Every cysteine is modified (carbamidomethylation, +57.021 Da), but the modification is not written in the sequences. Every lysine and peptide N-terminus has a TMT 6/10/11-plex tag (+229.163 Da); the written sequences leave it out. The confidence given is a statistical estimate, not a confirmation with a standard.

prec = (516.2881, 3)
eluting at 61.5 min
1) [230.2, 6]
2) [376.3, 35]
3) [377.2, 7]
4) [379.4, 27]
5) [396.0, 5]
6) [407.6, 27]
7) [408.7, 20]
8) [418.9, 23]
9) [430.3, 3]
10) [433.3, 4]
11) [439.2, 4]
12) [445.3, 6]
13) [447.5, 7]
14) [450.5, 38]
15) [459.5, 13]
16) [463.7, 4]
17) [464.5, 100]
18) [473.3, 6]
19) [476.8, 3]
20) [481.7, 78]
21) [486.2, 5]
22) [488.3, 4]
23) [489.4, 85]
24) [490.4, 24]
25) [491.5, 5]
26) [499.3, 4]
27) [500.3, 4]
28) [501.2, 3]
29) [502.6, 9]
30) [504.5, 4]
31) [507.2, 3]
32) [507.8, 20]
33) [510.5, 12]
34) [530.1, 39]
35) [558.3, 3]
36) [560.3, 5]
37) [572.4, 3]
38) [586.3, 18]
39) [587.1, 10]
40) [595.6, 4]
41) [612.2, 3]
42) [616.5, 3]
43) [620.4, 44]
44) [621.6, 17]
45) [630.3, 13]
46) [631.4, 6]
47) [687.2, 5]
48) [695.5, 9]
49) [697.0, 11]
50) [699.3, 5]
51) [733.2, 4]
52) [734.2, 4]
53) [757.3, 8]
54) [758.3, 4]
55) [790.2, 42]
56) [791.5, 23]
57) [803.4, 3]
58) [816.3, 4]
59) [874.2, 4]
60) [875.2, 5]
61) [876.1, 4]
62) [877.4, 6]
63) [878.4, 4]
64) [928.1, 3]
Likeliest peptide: EASICHMLK [99%]
Modified residues: only the fixed ones
Formula: C61[13C]8H117N15[15N]2O18S2
Share of listed intensity explained: 48%
Cleavages seen: 6 of 8
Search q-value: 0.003
Protein: Peripheral plasma membrane protein CASK (CASK, O14936)
Species: Homo sapiens
Assignments: 376.3: y1 | 489.4: y2 | 620.4: y3 | 757.3: y4 | 379.4: y4^2 | 459.5: y5^2 | 430.3: b2 | 630.3: b4 | 464.5: b6^2 | 530.1: b7^2 | 499.3: b3-18 | 510.5: prec-18^3 | 377.2: y1 M+1 | 490.4: y2 M+1 | 621.6: y3 M+1 | 631.4: b4 M+1 | 758.3: y4 M+1

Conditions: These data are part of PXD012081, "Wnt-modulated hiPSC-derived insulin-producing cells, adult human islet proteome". Species sampled: Homo sapiens. Experimental condition: run type: fraction series; material: hiPSC-derived pancreatic endocrine cells and adult pancreatic islets (mixed in TMT pool); extract: basic pH reversed-phase peptide fraction. Protein digestion was performed with trypsin. Instrument: Orbitrap Fusion (fragmentation by CID). Fragment tolerance: 0.5 m/z.